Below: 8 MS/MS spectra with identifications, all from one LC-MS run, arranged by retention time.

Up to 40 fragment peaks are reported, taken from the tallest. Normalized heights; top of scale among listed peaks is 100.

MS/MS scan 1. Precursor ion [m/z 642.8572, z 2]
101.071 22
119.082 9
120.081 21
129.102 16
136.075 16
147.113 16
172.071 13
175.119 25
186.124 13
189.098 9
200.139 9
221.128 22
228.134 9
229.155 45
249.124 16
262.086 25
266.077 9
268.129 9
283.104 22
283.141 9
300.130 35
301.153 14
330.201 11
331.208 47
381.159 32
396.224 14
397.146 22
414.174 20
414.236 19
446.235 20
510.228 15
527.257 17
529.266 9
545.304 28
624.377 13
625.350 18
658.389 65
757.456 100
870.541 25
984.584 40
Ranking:
  NGQNIVLVDGVR picked at isotope +1: 99%
PTMs: none
Peak labels:
m/z 101.071: Imm-Q
m/z 172.071: b2
m/z 175.119: y1
m/z 200.139: int NI-28
m/z 228.134: int NI
m/z 283.104: b3-17
m/z 300.130: b3
m/z 331.208: y3
m/z 397.146: b4-17
m/z 414.174: b4
m/z 446.235: y4
m/z 510.228: b5-17
m/z 527.257: b5
m/z 545.304: y5
m/z 658.389: y6
m/z 757.456: y7
m/z 870.541: y8
m/z 984.584: y9

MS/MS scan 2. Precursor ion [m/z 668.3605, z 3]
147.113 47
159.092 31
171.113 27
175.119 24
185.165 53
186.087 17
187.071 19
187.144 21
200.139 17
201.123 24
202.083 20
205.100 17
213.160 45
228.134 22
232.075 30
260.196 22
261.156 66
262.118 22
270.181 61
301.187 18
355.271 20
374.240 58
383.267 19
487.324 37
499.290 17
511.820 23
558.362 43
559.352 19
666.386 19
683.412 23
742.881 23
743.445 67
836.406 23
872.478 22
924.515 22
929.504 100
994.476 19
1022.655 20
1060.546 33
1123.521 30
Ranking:
  LGVISNVSATMGEGQALLNK picked at isotope +1: 99%
PTMs: none
Peak labels:
m/z 147.113: y1
m/z 171.113: b2
m/z 185.165: int VI-28
m/z 186.087: int GQ
m/z 187.071: int GE
m/z 200.139: int LN-28
m/z 201.123: int IS
m/z 202.083: int SN
m/z 213.160: int VI
m/z 228.134: int LN
m/z 261.156: y2
m/z 270.181: b3
m/z 355.271: a4
m/z 374.240: y3
m/z 383.267: b4
m/z 487.324: y4
m/z 558.362: y5
m/z 666.386: b7-17
m/z 683.412: b7
m/z 743.445: y7
m/z 872.478: y8
m/z 924.515: b10-18
m/z 929.504: y9
m/z 1060.546: y10

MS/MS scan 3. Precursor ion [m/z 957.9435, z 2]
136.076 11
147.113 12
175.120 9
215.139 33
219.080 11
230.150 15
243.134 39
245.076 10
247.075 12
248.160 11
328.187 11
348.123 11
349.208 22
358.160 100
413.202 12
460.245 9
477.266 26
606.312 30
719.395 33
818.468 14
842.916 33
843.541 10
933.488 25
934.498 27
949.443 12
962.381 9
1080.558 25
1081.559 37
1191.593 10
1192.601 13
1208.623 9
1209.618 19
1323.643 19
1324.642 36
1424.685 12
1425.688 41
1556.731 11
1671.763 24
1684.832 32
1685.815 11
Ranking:
  IEDMTDQFDVLEQTTK picked at isotope +2: 85%
  IEDMTDQ[+0.9840]FDVLEQTTK picked at isotope +1: 5%
A deamidated peptide is hard to tell from a heavier isotope of the unmodified one.
PTMs: none
Peak labels, assuming the first:
m/z 147.113: y1
m/z 215.139: a2
m/z 219.080: int DM-28
m/z 230.150: y2-18
m/z 243.134: b2
m/z 245.076: int ED
m/z 247.075: int DM
m/z 248.160: y2
m/z 328.187: int DVL
m/z 348.123: int DMT
m/z 349.208: y3
m/z 358.160: b3
m/z 460.245: y4-17
m/z 477.266: y4
m/z 606.312: y5
m/z 719.395: y6
m/z 818.468: y7
m/z 933.488: y8
m/z 934.498: y8 isotope
m/z 1080.558: y9
m/z 1081.559: y9 isotope
m/z 1191.593: y10-17
m/z 1192.601: y10-17 isotope
m/z 1208.623: y10
m/z 1209.618: y10 isotope
m/z 1323.643: y11
m/z 1324.642: y11 isotope
m/z 1424.685: y12
m/z 1425.688: y12 isotope

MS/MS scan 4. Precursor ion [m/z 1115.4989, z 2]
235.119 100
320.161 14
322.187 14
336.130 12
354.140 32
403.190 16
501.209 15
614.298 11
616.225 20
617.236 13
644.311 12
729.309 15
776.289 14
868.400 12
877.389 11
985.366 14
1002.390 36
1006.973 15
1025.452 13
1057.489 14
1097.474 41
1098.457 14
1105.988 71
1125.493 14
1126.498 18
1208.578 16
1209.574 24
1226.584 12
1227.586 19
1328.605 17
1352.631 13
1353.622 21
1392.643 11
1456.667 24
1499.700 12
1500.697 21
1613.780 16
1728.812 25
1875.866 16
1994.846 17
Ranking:
  DTHFDLFN[+0.9840]LTSGHEYEFR picked at isotope +1: 90%
PTMs: deamidation on N8
Peak labels:
m/z 322.187: y2
m/z 336.130: b3-18
m/z 354.140: b3
m/z 501.209: b4
m/z 614.298: y4
m/z 616.225: b5
m/z 729.309: b6
m/z 1006.973: y16^2
m/z 1057.489: y17^2
m/z 1105.988: parent-18^2
m/z 1125.493: y9
m/z 1126.498: y9 isotope
m/z 1353.622: y11
m/z 1500.697: y12
m/z 1613.780: y13
m/z 1728.812: y14
m/z 1875.866: y15

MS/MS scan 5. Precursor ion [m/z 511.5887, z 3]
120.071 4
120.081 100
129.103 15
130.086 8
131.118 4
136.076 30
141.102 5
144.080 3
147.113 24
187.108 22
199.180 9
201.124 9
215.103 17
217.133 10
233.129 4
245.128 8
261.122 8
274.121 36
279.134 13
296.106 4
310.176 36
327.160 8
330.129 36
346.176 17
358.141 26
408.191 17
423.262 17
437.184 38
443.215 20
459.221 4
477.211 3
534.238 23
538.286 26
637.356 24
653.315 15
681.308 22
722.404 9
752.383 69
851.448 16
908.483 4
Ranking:
  LC[+57.0215]YPFVDVDLYK picked at isotope +1: 99%
PTMs: carbamidomethylation on C2
Peak labels:
m/z 120.081: Imm-F
m/z 129.103: y1-18
m/z 130.086: y1-17
m/z 136.076: Imm-Y
m/z 147.113: y1
m/z 187.108: int VD-28
m/z 215.103: int VD
m/z 217.133: int PF-28
m/z 233.129: int YP-28
m/z 245.128: int PF
m/z 261.122: int YP
m/z 274.121: b2
m/z 310.176: y2
m/z 330.129: int DVD
m/z 408.191: int YPF
m/z 423.262: y3
m/z 437.184: b3
m/z 443.215: int DVDL
m/z 459.221: int PFVD
m/z 534.238: b4
m/z 538.286: y4
m/z 637.356: y5
m/z 653.315: a5
m/z 681.308: b5
m/z 752.383: y6
m/z 851.448: y7

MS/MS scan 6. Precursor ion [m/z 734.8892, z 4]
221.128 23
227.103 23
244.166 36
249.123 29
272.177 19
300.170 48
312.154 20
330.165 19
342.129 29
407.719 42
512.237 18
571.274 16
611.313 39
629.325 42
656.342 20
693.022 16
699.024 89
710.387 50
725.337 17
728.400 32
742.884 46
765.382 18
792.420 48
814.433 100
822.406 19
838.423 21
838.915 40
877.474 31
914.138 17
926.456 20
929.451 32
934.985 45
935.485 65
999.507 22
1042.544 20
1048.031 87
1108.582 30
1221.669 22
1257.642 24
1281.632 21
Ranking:
  LWVETVLPEDGLVNLSQLDPQAHHPK picked at isotope +1: 99%
PTMs: none
Peak labels:
m/z 227.103: int PE
m/z 244.166: y2
m/z 272.177: a2
m/z 300.170: b2
m/z 312.154: int VET-18
m/z 330.165: int VET
m/z 342.129: int PED
m/z 407.719: y7^2
m/z 512.237: int PEDGL
m/z 571.274: int PQAHH
m/z 629.325: b5
m/z 699.024: y19^3
m/z 710.387: b6-18
m/z 728.400: b6
m/z 742.884: y13^2
m/z 792.420: y14^2
m/z 814.433: y7
m/z 877.474: y16^2
m/z 929.451: y8
m/z 934.985: y17^2
m/z 935.485: y17^2 isotope
m/z 999.507: y18^2
m/z 1042.544: y9
m/z 1048.031: y19^2
m/z 1257.642: y11

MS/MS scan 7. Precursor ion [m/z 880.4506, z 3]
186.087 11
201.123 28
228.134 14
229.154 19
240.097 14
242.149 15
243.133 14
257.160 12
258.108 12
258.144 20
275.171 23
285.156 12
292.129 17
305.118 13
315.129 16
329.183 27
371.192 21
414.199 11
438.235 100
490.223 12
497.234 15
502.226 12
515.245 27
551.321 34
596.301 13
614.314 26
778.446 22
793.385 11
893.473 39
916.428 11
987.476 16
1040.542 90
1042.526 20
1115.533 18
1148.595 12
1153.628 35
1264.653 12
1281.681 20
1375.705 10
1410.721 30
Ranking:
  SIQGEVSTNAQIEQIFDNLIYQK picked at isotope +1: 99%
PTMs: none
Peak labels:
m/z 186.087: int QG
m/z 201.123: b2
m/z 228.134: int NL
m/z 240.097: int EQ-18
m/z 242.149: int IQ
m/z 243.133: int IE
m/z 257.160: y2-18
m/z 258.108: int EQ
m/z 258.144: y2-17
m/z 275.171: y2
m/z 292.129: int YQ
m/z 315.129: int QGE
m/z 329.183: b3
m/z 371.192: int QIE
m/z 414.199: int QGEV
m/z 438.235: y3
m/z 497.234: b5-18
m/z 515.245: b5
m/z 551.321: y4
m/z 596.301: b6-18
m/z 614.314: b6
m/z 778.446: y6
m/z 893.473: y7
m/z 916.428: b9
m/z 987.476: b10
m/z 1040.542: y8
m/z 1115.533: b11
m/z 1153.628: y9
m/z 1264.653: y10-17
m/z 1281.681: y10
m/z 1410.721: y11

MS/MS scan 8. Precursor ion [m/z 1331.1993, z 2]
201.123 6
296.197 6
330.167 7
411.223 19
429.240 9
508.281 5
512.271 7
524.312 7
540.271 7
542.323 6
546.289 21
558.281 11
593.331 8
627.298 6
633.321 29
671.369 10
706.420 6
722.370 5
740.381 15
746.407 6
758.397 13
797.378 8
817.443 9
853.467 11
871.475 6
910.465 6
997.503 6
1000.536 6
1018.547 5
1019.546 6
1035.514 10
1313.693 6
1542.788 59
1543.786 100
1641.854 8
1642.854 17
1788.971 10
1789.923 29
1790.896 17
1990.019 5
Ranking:
  LDLSLESIFVPDPVVSMAISPTNSK picked at isotope +2: 99%
PTMs: none
Peak labels:
m/z 201.123: a2
m/z 296.197: int PVV
m/z 330.167: int SLE
m/z 411.223: b4-18
m/z 429.240: b4
m/z 508.281: int PDPVV
m/z 524.312: b5-18
m/z 542.323: b5
m/z 546.289: y5
m/z 633.321: y6
m/z 671.369: b6
m/z 740.381: b7-18
m/z 746.407: y7
m/z 758.397: b7
m/z 817.443: y8
m/z 853.467: b8-18
m/z 871.475: b8
m/z 1000.536: b9-18
m/z 1018.547: b9
m/z 1019.546: b9 isotope
m/z 1035.514: y10
m/z 1542.788: y15
m/z 1543.786: y15 isotope
m/z 1641.854: y16
m/z 1642.854: y16 isotope

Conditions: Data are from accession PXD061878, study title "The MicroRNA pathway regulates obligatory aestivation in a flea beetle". Material from Psylliodes chrysocephalus was analysed. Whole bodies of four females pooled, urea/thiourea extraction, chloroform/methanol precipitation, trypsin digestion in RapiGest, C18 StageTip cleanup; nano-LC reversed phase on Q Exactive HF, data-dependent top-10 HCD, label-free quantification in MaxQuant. Experimental condition: material: whole body, adult females (pool of 4). Digested with trypsin. Ion dissociation was performed by HCD.